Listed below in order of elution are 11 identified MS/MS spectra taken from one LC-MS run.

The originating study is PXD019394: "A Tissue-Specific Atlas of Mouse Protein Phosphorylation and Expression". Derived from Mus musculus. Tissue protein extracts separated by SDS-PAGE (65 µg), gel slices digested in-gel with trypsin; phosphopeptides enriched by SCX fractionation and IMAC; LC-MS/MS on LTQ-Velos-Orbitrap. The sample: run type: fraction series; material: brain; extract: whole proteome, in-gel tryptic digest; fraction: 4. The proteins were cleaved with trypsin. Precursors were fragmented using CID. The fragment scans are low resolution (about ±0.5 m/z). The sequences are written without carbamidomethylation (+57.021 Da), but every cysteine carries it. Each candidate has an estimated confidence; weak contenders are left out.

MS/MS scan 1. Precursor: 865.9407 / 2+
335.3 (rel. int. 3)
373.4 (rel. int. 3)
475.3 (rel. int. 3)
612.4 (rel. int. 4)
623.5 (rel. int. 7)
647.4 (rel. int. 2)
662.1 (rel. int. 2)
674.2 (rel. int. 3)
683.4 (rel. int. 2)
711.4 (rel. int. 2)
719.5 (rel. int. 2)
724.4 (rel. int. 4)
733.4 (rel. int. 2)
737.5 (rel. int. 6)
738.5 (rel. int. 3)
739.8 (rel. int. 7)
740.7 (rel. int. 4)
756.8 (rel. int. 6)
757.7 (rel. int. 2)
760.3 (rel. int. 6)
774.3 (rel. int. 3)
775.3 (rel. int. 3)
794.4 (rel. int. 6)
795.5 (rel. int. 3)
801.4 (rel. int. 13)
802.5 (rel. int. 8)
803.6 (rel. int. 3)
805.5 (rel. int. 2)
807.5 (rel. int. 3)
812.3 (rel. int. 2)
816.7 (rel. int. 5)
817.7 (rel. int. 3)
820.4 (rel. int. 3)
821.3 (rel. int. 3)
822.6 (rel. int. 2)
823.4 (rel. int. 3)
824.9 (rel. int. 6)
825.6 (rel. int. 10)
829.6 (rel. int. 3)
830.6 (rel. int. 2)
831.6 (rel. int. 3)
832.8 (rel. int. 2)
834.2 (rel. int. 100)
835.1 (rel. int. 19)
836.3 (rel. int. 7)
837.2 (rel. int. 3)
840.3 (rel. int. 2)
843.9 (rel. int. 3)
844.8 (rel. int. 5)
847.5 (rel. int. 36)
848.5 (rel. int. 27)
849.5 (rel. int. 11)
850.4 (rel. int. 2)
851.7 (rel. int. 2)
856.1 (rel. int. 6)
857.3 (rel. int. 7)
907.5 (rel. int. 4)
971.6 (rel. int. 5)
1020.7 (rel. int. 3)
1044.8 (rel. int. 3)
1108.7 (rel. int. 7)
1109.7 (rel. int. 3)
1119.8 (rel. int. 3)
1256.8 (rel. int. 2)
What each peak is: 612.4 [y5], 711.4 [y6], 971.6 [y8], 1108.7 [y9], 1020.7 [b9], 1119.8 [b10], 1256.8 [b11], 1109.7 [y9 iso1]
Best match: ALVTTHHLM[Oxidation]VHGNER
Assignment confidence: 0.90
Modifications: oxidation on M9; Elemental formula: C73H119N25O22S; Precursor error: -0.8 ppm; Bonds covered: 5 of 14; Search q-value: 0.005; Protein's organism: Mus musculus; Observed mass: 1729.867 Da

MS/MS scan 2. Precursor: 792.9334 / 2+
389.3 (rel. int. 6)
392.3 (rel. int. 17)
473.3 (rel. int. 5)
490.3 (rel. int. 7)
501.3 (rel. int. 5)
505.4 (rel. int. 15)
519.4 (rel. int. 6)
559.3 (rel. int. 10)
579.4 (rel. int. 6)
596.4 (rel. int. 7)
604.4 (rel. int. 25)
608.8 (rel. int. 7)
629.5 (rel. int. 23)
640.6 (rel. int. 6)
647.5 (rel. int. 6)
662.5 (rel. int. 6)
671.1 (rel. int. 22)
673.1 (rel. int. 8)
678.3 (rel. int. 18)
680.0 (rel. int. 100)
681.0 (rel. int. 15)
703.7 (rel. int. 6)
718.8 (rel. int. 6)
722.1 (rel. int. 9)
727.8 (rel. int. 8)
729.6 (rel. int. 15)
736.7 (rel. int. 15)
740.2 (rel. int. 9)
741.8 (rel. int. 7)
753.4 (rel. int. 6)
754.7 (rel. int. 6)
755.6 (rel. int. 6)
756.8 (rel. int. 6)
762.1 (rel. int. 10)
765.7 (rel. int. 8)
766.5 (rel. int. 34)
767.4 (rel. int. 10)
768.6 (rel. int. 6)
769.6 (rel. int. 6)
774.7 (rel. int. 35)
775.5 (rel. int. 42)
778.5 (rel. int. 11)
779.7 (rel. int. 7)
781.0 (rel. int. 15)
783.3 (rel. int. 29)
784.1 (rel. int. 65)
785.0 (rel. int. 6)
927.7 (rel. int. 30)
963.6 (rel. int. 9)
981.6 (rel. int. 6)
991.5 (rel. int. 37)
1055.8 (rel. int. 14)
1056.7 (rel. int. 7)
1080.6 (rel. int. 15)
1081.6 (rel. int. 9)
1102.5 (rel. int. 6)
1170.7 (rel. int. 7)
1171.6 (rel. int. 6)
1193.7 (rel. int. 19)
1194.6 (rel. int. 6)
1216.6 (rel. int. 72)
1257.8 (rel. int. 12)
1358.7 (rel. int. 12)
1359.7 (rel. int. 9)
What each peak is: 392.3 [y4], 505.4 [y5], 604.4 [y6], 927.7 [y9], 1055.8 [y10], 1170.7 [y11], 1257.8 [y12], 629.5 [y12 2+], 1358.7 [y13], 680.0 [y13 2+], 736.7 [y14 2+], 981.6 [b9], 1080.6 [b10], 1193.7 [b11], 519.4 [y10-H2O 2+], 671.1 [y13-H2O 2+], 778.5 [b7-NH3], 963.6 [b9-H2O], 784.1 [precursor-H2O 2+], 779.7 [b7-NH3 iso1], 1056.7 [y10 iso1], 1081.6 [b10 iso1], 1171.6 [y11 iso1], 1194.6 [b11 iso1], 1359.7 [y13 iso1]
Best match: ILTSDQHSVVISSAK
Assignment confidence: 0.99
Modifications: none; Elemental formula: C68H117N19O24; Precursor error: +0.2 ppm; Bonds covered: 9 of 14; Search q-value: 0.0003; Protein's organism: Mus musculus; Observed mass: 1583.852 Da

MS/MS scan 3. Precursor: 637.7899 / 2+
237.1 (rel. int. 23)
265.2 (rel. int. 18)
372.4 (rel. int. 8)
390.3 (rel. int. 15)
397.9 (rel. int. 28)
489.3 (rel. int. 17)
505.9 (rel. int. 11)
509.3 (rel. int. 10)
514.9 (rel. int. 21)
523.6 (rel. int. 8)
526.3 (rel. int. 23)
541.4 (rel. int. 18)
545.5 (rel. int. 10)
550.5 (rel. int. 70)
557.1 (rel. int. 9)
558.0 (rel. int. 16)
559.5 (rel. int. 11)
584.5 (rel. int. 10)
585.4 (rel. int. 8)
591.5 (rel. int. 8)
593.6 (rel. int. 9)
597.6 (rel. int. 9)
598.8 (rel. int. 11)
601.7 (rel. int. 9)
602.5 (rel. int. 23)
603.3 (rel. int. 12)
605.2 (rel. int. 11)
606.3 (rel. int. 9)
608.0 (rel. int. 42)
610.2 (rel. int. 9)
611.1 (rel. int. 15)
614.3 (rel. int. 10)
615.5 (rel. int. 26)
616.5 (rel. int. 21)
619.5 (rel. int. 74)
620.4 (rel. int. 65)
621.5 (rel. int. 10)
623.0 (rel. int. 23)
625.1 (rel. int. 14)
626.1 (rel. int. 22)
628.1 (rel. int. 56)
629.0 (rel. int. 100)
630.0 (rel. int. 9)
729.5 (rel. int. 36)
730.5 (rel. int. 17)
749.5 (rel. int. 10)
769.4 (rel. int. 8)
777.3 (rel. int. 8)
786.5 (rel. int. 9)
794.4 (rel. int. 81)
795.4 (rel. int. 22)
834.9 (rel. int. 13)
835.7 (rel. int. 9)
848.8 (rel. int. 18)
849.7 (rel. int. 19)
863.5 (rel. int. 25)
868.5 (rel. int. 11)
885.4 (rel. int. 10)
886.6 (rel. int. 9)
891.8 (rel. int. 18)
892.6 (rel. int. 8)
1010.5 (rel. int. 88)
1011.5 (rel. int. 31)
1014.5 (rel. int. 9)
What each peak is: 390.3 [y3], 489.3 [y4], 620.4 [y5], 749.5 [y6], 863.5 [y7], 1010.5 [y8], 505.9 [y8 2+], 265.2 [b2], 526.3 [b4], 786.5 [b6], 885.4 [b7], 1014.5 [b8], 509.3 [b4-NH3], 769.4 [b6-NH3], 868.5 [b7-NH3], 237.1 [a2], 629.0 [precursor-H2O 2+], 621.5 [y5 iso1], 1011.5 [y8 iso1]
Best match: TYFNEMVENK
Assignment confidence: 0.99
Modifications: none; Elemental formula: C56H83N13O19S; Precursor error: +0.3 ppm; Bonds covered: 7 of 9; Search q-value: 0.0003; Protein's organism: Mus musculus; Observed mass: 1273.565 Da

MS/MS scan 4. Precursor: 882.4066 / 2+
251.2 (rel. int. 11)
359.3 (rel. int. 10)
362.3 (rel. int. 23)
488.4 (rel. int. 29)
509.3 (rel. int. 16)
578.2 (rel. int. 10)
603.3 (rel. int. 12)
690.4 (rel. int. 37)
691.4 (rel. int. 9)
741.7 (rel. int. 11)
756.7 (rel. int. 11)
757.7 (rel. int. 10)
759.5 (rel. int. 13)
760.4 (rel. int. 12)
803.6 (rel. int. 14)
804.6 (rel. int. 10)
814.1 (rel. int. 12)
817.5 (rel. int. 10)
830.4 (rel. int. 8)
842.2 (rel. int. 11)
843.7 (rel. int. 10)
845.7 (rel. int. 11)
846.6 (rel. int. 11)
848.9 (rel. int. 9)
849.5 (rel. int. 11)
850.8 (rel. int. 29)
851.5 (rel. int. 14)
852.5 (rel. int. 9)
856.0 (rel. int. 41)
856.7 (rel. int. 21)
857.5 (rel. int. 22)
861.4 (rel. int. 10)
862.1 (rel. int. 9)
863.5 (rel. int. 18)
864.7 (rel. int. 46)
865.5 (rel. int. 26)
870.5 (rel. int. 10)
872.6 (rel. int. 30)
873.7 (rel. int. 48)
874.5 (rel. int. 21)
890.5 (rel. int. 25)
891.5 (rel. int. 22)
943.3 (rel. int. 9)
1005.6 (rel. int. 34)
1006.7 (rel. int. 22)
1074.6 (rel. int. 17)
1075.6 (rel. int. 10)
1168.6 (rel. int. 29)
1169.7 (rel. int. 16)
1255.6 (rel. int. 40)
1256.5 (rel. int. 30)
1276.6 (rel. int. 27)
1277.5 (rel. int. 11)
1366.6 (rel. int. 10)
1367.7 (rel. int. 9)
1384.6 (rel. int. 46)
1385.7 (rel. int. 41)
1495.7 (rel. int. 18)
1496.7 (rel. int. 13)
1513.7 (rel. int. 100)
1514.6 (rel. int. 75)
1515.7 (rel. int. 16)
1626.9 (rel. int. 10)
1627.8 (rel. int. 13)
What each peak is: 359.3 [y3], 488.4 [y4], 603.3 [y5], 690.4 [y6], 803.6 [y7], 890.5 [y8], 1005.6 [y9], 1168.6 [y10], 1255.6 [y11], 1384.6 [y12], 1513.7 [y13], 1626.9 [y14], 814.1 [y14 2+], 251.2 [b2], 509.3 [b4], 759.5 [b6], 1074.6 [b9], 1276.6 [b11], 1366.6 [y12-H2O], 362.3 [b3-H2O], 943.3 [b8-H2O], 873.7 [precursor-H2O 2+], 691.4 [y6 iso1], 1006.7 [y9 iso1], 1075.6 [b9 iso1], 1169.7 [y10 iso1], 1256.5 [y11 iso1], 1277.5 [b11 iso1], 1385.7 [y12 iso1], 1514.6 [y13 iso1]
Best match: HLEESYDSLSDELAR
Assignment confidence: 0.99
Modifications: none; Elemental formula: C74H114N20O30; Precursor error: -1.3 ppm; Bonds covered: 12 of 14; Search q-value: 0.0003; Protein's organism: Mus musculus; Observed mass: 1762.799 Da

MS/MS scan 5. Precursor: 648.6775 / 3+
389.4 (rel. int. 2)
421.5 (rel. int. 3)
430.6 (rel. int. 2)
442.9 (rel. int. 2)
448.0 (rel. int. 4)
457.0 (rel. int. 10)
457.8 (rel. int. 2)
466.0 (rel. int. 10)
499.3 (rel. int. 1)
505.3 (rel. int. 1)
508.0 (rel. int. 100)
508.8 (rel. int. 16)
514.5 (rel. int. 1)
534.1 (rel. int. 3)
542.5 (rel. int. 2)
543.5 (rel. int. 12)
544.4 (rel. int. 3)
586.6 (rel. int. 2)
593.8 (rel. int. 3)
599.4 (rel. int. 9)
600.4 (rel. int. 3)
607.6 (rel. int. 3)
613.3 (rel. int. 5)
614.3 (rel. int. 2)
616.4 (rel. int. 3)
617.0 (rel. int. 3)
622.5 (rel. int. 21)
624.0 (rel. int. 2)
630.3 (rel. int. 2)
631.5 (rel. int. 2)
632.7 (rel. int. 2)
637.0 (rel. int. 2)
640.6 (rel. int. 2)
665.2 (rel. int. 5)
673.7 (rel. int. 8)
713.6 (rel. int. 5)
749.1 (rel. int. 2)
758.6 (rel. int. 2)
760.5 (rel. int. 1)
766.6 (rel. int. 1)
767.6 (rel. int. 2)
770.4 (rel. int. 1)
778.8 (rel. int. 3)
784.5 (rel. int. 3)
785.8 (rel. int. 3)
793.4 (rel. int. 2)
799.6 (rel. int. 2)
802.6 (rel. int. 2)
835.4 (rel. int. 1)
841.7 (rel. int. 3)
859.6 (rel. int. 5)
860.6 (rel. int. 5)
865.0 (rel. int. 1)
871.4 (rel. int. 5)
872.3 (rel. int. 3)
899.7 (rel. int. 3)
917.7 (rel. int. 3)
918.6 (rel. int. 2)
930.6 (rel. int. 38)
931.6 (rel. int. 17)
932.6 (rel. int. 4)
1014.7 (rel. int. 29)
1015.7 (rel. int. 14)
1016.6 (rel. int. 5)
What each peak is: 599.4 [y7], 917.7 [y10], 1014.7 [y11], 508.0 [y11 2+], 543.5 [y12 2+], 758.6 [b7], 859.6 [b8], 930.6 [b9], 466.0 [b9 2+], 673.7 [b13 2+], 457.0 [b9-H2O 2+], 600.4 [y7 iso1], 918.6 [y10 iso1], 931.6 [b9 iso1], 1015.7 [y11 iso1]
Best match: KSQSVDITAPGFNPLGGAGK
Assignment confidence: 0.99
Modifications: none; Elemental formula: C85H138N24O28; Precursor error: -0.3 ppm; Bonds covered: 5 of 19; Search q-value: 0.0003; Protein's organism: Mus musculus; Observed mass: 1943.011 Da

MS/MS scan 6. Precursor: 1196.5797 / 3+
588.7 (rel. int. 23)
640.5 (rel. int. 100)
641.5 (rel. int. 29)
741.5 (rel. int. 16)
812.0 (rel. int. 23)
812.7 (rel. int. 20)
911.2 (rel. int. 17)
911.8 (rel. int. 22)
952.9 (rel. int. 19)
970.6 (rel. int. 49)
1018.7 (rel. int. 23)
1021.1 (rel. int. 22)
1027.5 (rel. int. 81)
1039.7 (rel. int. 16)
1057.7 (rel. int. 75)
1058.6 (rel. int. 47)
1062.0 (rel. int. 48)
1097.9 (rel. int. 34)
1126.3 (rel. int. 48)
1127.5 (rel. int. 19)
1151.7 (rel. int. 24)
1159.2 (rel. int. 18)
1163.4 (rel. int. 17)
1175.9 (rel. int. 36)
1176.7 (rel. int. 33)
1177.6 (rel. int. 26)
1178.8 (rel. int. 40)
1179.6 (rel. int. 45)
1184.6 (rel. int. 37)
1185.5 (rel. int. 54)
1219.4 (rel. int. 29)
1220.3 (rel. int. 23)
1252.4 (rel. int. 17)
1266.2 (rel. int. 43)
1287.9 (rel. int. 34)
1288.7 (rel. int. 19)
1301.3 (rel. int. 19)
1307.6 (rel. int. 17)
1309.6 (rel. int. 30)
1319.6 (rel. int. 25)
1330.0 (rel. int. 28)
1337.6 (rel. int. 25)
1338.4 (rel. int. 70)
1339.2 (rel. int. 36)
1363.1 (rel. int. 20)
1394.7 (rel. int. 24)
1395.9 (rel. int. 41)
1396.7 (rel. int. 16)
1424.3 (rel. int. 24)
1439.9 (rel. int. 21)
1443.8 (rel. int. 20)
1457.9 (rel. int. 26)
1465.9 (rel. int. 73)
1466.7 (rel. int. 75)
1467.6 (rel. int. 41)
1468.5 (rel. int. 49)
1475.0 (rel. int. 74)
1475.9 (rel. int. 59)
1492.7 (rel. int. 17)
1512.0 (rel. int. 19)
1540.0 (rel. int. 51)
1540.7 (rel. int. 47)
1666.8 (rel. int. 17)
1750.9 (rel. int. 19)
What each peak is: 640.5 [y6], 741.5 [y7], 812.7 [y8], 970.6 [y10], 1057.7 [y11], 1307.6 [y13], 1394.7 [y14], 1062.0 [y21 2+], 1126.3 [y22 2+], 1175.9 [y23 2+], 1219.4 [y24 2+], 1287.9 [y25 2+], 1395.9 [y27 2+], 1540.0 [y31 2+], 1151.7 [b12], 1337.6 [b14], 1466.7 [b15], 1666.8 [b17], 1097.9 [b22 2+], 1266.2 [b25 2+], 1424.3 [b29 2+], 1475.0 [b30 2+], 1039.7 [y11-H2O], 1319.6 [b14-H2O], 1465.9 [b30-H2O 2+], 911.2 [y18 2+ or b19-H2O 2+], 1309.6 [b26 2+ or a14], 1338.4 [y26 2+ or b27 2+], 641.5 [y6 iso1], 1058.6 [y11 iso1], 1467.6 [b15 iso1]
Best match: [Gln->pyro-Glu]-QPTAEGSGSDTHSVESLTAQNLSLHSGTATPPLTGR
Assignment confidence: 0.99
Modifications: cyclisation to pyroglutamate on the N-terminus; Elemental formula: C149H239N45O58; Precursor error: +1.0 ppm; Bonds covered: 15 of 35; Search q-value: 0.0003; Observed mass: 3586.717 Da

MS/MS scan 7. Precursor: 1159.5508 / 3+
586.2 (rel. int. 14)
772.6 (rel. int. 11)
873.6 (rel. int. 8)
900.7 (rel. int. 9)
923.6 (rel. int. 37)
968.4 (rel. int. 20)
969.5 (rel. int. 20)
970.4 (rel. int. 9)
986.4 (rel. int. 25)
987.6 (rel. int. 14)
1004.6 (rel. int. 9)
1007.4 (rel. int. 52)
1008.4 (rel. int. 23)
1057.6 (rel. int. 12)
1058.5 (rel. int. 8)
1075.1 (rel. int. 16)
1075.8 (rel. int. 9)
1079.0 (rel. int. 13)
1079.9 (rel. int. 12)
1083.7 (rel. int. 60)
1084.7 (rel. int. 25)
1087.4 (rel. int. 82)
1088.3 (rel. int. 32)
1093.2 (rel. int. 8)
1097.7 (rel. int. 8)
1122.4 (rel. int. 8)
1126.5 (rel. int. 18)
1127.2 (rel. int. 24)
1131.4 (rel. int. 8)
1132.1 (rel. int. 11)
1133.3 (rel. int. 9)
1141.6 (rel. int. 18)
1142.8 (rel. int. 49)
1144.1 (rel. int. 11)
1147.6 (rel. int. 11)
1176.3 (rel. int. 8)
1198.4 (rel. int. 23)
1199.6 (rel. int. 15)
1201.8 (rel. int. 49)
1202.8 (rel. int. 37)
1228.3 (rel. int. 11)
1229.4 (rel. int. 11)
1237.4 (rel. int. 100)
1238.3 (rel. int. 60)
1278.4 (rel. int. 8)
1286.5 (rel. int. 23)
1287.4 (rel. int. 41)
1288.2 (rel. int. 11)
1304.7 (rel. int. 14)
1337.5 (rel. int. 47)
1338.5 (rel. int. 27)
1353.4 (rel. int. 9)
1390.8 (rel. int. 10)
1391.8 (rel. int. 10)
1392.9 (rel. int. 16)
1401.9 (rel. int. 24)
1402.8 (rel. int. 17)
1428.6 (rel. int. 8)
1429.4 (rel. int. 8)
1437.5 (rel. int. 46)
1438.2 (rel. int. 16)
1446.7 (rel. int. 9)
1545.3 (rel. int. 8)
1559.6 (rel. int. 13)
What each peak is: 986.4 [y10], 1083.7 [y11], 1198.4 [y12], 1007.4 [y20 2+], 1087.4 [y21 2+], 1201.8 [y23 2+], 1237.4 [y24 2+], 1337.5 [y26 2+], 1401.9 [y27 2+], 1437.5 [y28 2+], 1093.2 [y31 3+], 1176.3 [b11], 1304.7 [b12], 1353.4 [b25 2+], 968.4 [y10-H2O], 1287.4 [b12-NH3], 969.5 [b18-H2O 2+ or y10-NH3], 1286.5 [y25 2+ or b12-H2O], 987.6 [y10 iso1], 1084.7 [y11 iso1], 1199.6 [y12 iso1], 1288.2 [b12-NH3 iso1]
Best match: EACNEAETVATQCPAPLIHSVDPLTGPIDGGTR
Assignment confidence: 0.90
Modifications: only the fixed ones; Elemental formula: C145H234N42O53S2; Precursor error: -1.2 ppm; Bonds covered: 13 of 32; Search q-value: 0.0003; Protein's organism: Mus musculus; Observed mass: 3475.631 Da

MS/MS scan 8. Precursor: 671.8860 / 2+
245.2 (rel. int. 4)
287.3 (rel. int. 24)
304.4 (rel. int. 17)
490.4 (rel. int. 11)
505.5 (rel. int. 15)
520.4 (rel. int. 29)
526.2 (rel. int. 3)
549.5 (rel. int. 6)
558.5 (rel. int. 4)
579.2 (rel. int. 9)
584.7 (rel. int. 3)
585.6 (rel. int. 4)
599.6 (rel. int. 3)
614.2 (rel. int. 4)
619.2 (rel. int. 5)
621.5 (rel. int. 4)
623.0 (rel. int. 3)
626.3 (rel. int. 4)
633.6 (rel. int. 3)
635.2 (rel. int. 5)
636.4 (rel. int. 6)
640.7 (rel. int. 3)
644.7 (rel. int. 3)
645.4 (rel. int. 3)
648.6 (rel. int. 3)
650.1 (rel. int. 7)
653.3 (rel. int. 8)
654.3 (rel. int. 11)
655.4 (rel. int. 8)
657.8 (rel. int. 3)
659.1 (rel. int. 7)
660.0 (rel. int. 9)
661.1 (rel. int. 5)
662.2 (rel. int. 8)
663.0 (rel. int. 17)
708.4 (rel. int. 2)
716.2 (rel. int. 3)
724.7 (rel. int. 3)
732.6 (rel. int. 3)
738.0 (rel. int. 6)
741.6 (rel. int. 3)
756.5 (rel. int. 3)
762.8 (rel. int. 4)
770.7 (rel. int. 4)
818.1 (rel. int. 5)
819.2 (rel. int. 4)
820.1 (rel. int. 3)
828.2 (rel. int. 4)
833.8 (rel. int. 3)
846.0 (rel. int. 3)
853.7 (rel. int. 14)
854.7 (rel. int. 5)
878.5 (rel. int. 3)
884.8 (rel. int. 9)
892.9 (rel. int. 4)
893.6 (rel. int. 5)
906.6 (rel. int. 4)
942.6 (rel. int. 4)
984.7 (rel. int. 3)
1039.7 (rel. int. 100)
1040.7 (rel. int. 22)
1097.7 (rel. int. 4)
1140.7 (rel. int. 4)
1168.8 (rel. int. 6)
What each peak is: 490.4 [y4], 732.6 [y6], 942.6 [y8], 1039.7 [y9], 520.4 [y9 2+], 304.4 [b2], 853.7 [b7], 984.7 [b8], 1097.7 [b9], 1168.8 [b10], 287.3 [b2-NH3], 1140.7 [a10], 663.0 [precursor-H2O 2+], 854.7 [b7 iso1], 1040.7 [y9 iso1]
Best match: FRPPLLEMLAR
Assignment confidence: 0.99
Modifications: none; Elemental formula: C62H103N17O14S; Precursor error: -1.2 ppm; Bonds covered: 7 of 10; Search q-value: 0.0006; Protein's organism: Mus musculus; Observed mass: 1341.757 Da

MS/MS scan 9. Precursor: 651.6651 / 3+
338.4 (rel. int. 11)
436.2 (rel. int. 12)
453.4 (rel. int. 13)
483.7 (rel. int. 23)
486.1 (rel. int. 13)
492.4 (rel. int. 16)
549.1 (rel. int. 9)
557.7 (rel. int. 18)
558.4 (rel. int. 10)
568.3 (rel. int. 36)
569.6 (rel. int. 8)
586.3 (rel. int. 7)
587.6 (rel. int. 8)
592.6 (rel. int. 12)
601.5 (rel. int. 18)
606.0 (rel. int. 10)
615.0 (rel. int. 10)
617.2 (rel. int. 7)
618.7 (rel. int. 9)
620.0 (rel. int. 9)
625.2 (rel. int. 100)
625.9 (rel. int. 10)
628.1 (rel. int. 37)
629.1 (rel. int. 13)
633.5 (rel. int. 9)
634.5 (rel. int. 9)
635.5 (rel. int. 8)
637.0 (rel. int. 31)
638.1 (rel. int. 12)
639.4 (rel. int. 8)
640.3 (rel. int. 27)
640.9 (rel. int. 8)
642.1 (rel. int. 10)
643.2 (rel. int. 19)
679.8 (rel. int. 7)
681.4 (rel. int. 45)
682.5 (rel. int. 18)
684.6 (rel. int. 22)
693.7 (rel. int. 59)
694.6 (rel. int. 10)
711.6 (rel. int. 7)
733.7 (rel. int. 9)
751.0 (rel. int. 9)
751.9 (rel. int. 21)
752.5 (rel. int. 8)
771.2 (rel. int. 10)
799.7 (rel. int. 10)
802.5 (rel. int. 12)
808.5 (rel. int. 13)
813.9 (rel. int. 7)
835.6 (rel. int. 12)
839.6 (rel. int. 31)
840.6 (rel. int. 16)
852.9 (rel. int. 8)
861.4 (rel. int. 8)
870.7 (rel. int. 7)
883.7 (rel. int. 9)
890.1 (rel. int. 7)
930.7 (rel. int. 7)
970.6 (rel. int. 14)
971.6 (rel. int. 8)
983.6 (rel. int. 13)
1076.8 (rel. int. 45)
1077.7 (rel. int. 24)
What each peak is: 338.4 [y2], 453.4 [y3], 568.3 [y4], 681.4 [y5], 839.6 [y7], 970.6 [y8], 486.1 [y8 2+], 870.7 [b8], 983.6 [b9], 492.4 [b9 2+], 601.5 [b11 2+], 637.0 [b12 2+], 693.7 [b13 2+], 751.0 [b14 2+], 808.5 [b15 2+], 549.1 [b10-H2O 2+], 628.1 [b12-H2O 2+], 436.2 [b8 2+ or y3-NH3], 682.5 [y5 iso1], 840.6 [y7 iso1], 971.6 [y8 iso1]
Best match: RLEEALGTLMSALDDYR
Assignment confidence: 0.99
Modifications: none; Elemental formula: C83H137N23O29S; Precursor error: +3.1 ppm; Bonds covered: 8 of 16; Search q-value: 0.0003; Protein's organism: Mus musculus; Observed mass: 1951.973 Da

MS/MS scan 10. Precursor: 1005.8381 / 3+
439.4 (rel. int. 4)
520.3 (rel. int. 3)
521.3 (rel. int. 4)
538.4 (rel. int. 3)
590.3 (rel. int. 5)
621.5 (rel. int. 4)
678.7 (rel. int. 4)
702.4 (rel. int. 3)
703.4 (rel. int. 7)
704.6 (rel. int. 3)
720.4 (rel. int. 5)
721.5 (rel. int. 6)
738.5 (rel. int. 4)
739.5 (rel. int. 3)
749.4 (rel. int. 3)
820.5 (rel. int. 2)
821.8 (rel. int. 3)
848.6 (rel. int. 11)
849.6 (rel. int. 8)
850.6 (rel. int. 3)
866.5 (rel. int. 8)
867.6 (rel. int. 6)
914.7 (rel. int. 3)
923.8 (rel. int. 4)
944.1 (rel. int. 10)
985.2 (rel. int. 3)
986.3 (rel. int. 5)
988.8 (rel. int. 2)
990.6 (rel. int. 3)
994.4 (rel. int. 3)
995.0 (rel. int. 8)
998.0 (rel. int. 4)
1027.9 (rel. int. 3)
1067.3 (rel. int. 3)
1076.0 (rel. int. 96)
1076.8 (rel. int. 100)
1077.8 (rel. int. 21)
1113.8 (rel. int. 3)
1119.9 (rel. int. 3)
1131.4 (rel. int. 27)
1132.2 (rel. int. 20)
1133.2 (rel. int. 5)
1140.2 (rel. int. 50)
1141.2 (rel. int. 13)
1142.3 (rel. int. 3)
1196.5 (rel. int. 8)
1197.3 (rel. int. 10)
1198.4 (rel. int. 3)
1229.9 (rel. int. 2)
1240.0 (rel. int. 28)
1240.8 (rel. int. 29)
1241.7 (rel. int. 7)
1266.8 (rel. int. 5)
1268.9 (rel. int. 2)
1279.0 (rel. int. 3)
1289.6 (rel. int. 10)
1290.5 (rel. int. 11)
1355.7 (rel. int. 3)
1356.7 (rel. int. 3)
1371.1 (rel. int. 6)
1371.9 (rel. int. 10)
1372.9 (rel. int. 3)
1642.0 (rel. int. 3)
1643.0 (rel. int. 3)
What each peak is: 1355.7 [y11], 1076.0 [y19 2+], 1196.5 [y21 2+], 1240.0 [y22 2+], 1289.6 [y23 2+], 439.4 [b3], 538.4 [b4], 738.5 [b6], 866.5 [b7], 1240.8 [y10-H2O], 521.3 [b4-NH3], 720.4 [b6-H2O], 848.6 [b7-H2O], 849.6 [b7-H2O iso1], 1241.7 [y10-H2O iso1], 1356.7 [y11 iso1]
Best match: QFYVSIQPPVGELMAPVFMSENEFKK
Assignment confidence: 0.90
Modifications: none; Elemental formula: C140H211N31O39S2; Precursor error: +0.1 ppm; Bonds covered: 6 of 25; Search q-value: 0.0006; Protein's organism: Mus musculus; Observed mass: 3014.492 Da

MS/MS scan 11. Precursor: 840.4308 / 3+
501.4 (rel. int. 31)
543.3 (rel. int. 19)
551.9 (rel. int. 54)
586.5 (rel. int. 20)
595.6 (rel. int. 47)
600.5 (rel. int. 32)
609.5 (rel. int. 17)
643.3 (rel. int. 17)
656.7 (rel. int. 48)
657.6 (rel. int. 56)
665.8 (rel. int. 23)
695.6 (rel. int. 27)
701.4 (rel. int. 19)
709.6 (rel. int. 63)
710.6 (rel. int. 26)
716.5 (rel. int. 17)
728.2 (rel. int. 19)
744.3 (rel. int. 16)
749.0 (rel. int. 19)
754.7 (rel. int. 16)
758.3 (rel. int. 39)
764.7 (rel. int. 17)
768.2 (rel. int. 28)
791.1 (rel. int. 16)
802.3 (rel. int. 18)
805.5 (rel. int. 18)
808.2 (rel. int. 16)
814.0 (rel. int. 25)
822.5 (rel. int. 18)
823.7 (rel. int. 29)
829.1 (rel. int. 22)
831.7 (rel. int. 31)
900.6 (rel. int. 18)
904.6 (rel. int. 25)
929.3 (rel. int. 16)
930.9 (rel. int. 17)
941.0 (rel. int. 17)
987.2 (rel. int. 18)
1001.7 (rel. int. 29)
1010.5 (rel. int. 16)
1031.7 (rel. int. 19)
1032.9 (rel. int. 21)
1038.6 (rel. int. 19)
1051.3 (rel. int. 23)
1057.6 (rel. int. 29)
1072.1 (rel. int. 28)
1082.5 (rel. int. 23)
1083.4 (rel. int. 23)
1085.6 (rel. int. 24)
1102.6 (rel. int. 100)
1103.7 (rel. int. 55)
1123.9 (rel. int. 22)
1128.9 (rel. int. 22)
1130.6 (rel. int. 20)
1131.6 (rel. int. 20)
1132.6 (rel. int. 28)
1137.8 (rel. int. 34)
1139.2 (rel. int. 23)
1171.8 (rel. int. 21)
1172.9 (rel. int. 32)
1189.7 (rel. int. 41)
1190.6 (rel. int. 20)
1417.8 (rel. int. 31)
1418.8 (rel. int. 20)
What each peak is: 904.6 [y8], 1102.6 [y10], 551.9 [y10 2+], 1189.7 [y11], 595.6 [y11 2+], 695.6 [y13 2+], 1010.5 [y18 2+], 501.4 [b4], 1130.6 [b9], 665.8 [b11 2+], 1417.8 [b12], 709.6 [b12 2+], 1031.7 [b18 2+], 1137.8 [b20 2+], 1085.6 [y10-NH3], 758.3 [b13 2+ or b6], 900.6 [b16-H2O 2+ or b7-H2O], 1103.7 [y10 iso1], 1190.6 [y11 iso1], 1418.8 [b12 iso1]
Best match: NSWLQECVLSLSPTSDLMVIAR
Assignment confidence: 0.90
Modifications: only the fixed ones; Elemental formula: C109H179N29O35S2; Precursor error: +5.8 ppm; Bonds covered: 7 of 21; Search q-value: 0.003; Protein's organism: Mus musculus; Observed mass: 2518.271 Da